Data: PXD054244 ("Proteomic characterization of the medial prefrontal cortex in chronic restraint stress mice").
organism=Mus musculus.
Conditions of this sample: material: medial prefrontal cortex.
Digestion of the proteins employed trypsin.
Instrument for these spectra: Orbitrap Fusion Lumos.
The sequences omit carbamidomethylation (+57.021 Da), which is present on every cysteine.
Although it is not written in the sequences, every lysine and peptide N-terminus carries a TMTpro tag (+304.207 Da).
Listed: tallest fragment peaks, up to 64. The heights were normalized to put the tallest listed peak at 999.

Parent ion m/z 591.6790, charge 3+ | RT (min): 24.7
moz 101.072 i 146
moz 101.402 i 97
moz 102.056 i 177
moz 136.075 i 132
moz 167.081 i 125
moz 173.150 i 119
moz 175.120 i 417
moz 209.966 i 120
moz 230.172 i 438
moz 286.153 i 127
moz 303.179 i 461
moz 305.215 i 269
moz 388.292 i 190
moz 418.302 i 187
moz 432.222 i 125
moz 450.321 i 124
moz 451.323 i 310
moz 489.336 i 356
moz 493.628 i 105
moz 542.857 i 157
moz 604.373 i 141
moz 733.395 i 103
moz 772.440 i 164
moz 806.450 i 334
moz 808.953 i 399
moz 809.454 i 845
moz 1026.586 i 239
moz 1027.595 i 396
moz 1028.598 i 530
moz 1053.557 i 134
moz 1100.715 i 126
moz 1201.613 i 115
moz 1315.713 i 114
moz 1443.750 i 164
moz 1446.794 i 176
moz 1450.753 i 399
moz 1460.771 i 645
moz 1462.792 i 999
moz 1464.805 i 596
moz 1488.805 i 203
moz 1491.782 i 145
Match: LAYKQEEQR
Confidence: 0.99
Modified residues: only the fixed ones | Elemental formula: C66[13C]14H131N17[15N]4O23 | Monoisotopic mass: 1772.0078 Da | Error: +4.2 ppm | Cleavages seen: 6 of 8 | Source protein: Phosphatidylinositol-3-phosphate phosphatase MTMR1 (Mtmr1, Q9Z2C4) | Position in protein: 188-196
Fragment assignments:
y1 +R: 175.120
y2 +Q: 303.179
y3 +E: 432.222
b1 +L: 418.302
b2 +A: 489.336
b4²⁺ +YK: 542.857
y2-NH3: 286.153
Imm-Q: 101.072
Imm-E: 102.056
Imm-Y: 136.075
tag ion: 305.215